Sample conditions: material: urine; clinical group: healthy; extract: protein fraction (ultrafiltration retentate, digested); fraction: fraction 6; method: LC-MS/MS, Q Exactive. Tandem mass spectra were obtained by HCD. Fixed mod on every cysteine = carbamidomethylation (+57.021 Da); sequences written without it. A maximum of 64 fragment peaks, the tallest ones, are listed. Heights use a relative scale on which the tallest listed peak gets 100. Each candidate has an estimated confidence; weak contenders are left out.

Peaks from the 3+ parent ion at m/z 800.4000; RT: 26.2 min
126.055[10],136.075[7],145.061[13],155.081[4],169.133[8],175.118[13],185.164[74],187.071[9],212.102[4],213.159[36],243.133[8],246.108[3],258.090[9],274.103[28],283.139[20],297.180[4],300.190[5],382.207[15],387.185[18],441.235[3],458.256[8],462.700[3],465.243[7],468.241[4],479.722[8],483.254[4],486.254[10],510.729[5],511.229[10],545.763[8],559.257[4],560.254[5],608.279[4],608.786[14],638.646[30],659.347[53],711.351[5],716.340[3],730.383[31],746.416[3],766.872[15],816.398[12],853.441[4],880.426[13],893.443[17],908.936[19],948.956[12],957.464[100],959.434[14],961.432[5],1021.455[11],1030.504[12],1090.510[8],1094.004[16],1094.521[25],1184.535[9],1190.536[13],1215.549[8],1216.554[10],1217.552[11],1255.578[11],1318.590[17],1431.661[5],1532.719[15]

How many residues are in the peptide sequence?
23 residues in total.

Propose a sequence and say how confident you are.
- LVSGEPGGAVTIQCHYAPSSVNR 99%

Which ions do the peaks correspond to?
y18²⁺ 957.464, a2 185.164, y6 659.347, b2 213.159, y7 730.383, internal SGE 274.103, internal PGGA 283.139, y17²⁺ 908.936, y8 893.443, y11 1318.590, y21²⁺ 1094.004, y13²⁺ 766.872, internal PGGAV 382.207, y13 1532.719, internal SG 145.061, y10 1190.536, y16²⁺ 880.426, y1 175.118, y9 1030.504, y14²⁺ 816.398, y18-NH3²⁺ 948.956, b5 486.254, internal GE 187.071, a5 458.256, Imm-Y 136.075, y12 1431.661, b3 300.190, internal PGGAVT 483.254, internal PG 155.081, b5-H2O 468.241, internal PGG 212.102, y12²⁺ 716.340

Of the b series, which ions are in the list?
b2, b3 and b5.